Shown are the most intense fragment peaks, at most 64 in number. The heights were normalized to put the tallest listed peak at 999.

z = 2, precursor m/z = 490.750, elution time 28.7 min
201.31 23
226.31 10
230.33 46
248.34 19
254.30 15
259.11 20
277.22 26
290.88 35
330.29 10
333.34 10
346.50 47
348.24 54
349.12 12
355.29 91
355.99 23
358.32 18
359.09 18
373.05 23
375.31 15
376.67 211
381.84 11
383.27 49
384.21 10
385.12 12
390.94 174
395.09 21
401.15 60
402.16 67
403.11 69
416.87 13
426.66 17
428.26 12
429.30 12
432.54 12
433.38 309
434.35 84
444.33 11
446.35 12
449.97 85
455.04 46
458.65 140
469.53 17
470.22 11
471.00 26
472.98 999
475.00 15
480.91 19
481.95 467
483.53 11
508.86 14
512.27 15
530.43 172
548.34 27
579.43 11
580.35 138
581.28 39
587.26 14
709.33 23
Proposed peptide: EAAEM[+15.9949]GK[+229.1629]
Estimated confidence: 0.99
Modified residues: oxidation on M5 and a TMT 6/10/11-plex tag on K7
Chemical formula: C37[13C]4H70N9[15N]O15S
Theoretical neutral mass: 979.4847 Da
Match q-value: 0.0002
Neutral mass: 979.485 Da
Order taken from the database: E1-A2, G6-K7
Fragment matches:
y2 +GK[+229.1629] 433.38
y3 +M[+15.9949] 580.35
y4 +E 709.33
y4++ 355.29
y5++ +A 390.94
b2 +EA 201.31
b4 +AE 401.15
b5 +M[+15.9949] 548.34
b4-H2O 383.27
b5-H2O 530.43
prec-H2O++ 481.95
b4-H2O isotope 384.21
y2 isotope 434.35
y3 isotope 581.28

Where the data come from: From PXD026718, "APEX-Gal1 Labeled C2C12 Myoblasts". Species: Mus musculus. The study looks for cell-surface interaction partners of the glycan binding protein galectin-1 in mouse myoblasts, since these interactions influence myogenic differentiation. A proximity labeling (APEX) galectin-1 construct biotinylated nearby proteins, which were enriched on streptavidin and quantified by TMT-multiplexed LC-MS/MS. Conditions of this sample: strain: C2C12; material: myoblast cells; treatment: APEX-galectin-1 proximity labeling; extract: streptavidin enrichment of biotinylated proteins. Protein digestion was performed with trypsin. Spectra were recorded on Orbitrap Fusion using CID fragmentation. Fragment masses are of low resolution, good to about 0.5 m/z.